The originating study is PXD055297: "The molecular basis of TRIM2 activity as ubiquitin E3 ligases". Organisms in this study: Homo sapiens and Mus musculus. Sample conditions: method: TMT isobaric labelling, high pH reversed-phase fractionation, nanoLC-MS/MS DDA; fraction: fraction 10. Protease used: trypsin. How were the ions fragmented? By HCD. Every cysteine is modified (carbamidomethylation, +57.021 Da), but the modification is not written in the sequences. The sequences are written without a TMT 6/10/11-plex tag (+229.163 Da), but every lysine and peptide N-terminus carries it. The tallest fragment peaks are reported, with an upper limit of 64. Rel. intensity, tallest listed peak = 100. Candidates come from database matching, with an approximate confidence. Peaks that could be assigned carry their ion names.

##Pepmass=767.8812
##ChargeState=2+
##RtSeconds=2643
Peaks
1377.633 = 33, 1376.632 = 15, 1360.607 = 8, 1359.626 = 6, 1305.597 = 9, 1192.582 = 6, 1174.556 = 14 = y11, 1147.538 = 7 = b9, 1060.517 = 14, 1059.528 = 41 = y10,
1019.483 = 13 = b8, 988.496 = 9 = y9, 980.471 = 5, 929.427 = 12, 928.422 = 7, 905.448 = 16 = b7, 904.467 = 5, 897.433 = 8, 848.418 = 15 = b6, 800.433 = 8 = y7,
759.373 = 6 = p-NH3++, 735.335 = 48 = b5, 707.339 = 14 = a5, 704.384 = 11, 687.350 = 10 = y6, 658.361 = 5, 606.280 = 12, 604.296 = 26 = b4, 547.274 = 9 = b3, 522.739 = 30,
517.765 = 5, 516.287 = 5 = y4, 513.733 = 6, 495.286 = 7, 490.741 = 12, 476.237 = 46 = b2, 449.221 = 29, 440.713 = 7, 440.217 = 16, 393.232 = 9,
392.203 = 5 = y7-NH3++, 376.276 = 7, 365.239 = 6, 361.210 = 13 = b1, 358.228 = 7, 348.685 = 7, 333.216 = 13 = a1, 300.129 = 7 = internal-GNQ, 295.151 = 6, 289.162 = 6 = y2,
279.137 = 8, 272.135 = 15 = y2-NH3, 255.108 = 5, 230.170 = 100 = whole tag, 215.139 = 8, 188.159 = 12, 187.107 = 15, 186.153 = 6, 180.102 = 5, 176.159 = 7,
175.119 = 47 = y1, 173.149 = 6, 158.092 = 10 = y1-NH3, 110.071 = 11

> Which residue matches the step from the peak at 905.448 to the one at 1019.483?
Between the peaks lies a gap of 114.035, matching asparagine (N), for which the residue mass is 114.043.

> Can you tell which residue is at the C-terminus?
Arginine (R)

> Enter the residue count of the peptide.
12 residues in total.

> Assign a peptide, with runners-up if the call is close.
MDAGMIGNQVNR
ID confidence: 90%
Runners-up: none

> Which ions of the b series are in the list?
b1, b2, b3, b4, b5, b6, b7, b8 and b9.

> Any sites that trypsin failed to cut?
No.

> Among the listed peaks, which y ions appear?
y1, y2, y4, y6, y7, y9, y10 and y11.